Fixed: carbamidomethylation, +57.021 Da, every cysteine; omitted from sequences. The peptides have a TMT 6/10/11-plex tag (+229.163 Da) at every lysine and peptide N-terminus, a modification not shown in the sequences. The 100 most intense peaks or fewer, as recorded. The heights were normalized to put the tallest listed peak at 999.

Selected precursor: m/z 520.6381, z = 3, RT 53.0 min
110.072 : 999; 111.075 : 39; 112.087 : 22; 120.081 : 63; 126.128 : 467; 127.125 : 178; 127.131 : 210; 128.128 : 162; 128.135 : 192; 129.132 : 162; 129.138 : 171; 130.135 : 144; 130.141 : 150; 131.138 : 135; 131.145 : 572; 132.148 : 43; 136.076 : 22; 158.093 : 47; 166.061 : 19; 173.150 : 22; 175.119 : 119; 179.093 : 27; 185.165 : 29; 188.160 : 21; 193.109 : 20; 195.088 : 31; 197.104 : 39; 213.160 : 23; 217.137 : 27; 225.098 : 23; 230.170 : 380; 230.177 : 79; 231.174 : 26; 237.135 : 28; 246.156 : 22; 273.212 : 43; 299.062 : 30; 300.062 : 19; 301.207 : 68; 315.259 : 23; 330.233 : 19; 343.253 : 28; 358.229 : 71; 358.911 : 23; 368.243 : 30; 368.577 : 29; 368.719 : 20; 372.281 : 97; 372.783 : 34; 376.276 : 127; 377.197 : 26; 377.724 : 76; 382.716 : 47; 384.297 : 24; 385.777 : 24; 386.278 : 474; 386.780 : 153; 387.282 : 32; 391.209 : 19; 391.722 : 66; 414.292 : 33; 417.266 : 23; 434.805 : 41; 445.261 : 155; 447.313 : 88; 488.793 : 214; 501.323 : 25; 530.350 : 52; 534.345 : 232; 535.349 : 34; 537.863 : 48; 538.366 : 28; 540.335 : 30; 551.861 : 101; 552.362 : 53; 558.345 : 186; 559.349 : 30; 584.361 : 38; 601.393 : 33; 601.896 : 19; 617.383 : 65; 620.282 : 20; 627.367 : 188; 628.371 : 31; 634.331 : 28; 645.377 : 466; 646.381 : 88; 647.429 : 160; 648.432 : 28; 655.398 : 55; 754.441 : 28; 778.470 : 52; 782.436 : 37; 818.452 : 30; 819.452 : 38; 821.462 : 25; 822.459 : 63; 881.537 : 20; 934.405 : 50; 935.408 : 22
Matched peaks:
376.276,y1
447.313,y2
534.345,y3
647.429,y4
778.470,y5
358.229,b1
445.261,b2
558.345,b3
645.377,b4
782.436,b5
391.722,b5 2+
540.335,b3-H2O
627.367,b4-H2O
382.716,b5-H2O 2+
330.233,a1
417.266,a2
530.350,a3
617.383,a4
754.441,a5
197.104,internal SH-CO
225.098,internal SH
110.072,imm H
230.170,intact tag
126.128,tag reporter
127.125,tag reporter
127.131,tag reporter
128.128,tag reporter
128.135,tag reporter
129.132,tag reporter
129.138,tag reporter
130.135,tag reporter
130.141,tag reporter
131.138,tag reporter
131.145,tag reporter
111.075,imm H isotope
132.148,tag reporter isotope
231.174,intact tag isotope
535.349,y3 isotope
559.349,b3 isotope
628.371,b4-H2O isotope
646.381,b4 isotope
648.432,y4 isotope
Plausible peptides:
1. QSLSHMLSAK: confident, 99%
Modified residues: only the fixed ones
Theoretical neutral mass: 1558.8907 Da
Error: +1.1 ppm
Share of listed intensity explained: 69%
Backbone bonds with an ion: 9 of 9
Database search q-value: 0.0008
Protein's organism: Homo sapiens
Residues the ladder does not order: none

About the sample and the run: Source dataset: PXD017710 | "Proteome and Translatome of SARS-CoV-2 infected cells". Sample species: Homo sapiens. Protein cleavage by trypsin. Run on Q Exactive HF, fragmented with HCD.